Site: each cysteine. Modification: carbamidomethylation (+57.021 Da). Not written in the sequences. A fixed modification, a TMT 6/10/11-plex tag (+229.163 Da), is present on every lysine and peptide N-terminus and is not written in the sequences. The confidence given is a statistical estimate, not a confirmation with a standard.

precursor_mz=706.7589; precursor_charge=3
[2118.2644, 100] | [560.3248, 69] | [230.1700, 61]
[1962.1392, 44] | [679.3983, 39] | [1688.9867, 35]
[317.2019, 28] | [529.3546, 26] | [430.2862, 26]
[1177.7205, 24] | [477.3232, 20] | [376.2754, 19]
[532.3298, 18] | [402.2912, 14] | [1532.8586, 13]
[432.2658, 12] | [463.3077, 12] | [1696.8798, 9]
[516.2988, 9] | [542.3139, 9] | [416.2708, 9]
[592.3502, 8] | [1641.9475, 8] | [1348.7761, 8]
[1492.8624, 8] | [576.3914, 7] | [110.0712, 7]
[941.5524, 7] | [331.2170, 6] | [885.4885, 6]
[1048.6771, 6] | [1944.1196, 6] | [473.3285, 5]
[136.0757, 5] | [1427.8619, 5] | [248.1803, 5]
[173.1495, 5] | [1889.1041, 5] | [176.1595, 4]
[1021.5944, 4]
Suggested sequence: SIPVSLDEKVDTK
Chance of being right: 0.98
Modifications: only the fixed ones
Molecular formula: C86[13C]12H167N18[15N]3O29
Theoretical neutral mass: 2117.2552 Da
Precursor mass error: -0.2 ppm
Matched intensity: 52%
Bond coverage: 9 of 12
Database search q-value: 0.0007
Species: Homo sapiens
Precursor neutral mass: 2117.255 Da
Ion assignments: 376.2754: y1+ | 477.3232: y2+ | 592.3502: y3+ | 1048.6771: y5+ | 1177.7205: y6+ | 1492.8624: y9+ | 1688.9867: y11+ | 317.2019: b1+ | 430.2862: b2+ | 941.5524: b7+ | 1427.8619: b9+ | 1641.9475: b11+ | 402.2912: a2+ | 2118.2644: precursor+ | 230.1700: intact tag

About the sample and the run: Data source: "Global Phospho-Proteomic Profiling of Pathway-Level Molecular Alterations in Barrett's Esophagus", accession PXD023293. Species of origin: Homo sapiens. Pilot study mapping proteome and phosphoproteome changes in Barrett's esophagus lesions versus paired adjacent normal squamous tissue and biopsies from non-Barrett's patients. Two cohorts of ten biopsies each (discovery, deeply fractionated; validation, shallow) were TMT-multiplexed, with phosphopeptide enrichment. Conditions of this sample: material: esophageal biopsy; multiplexed: Barrett's esophagus, paired adjacent normal and non-Barrett's control biopsies. Enzyme used for proteolysis: trypsin. Data were collected on Q Exactive HF-X. The peak lists were processed by MaxQuant, which moves fragments of known charge to their 1+ m/z.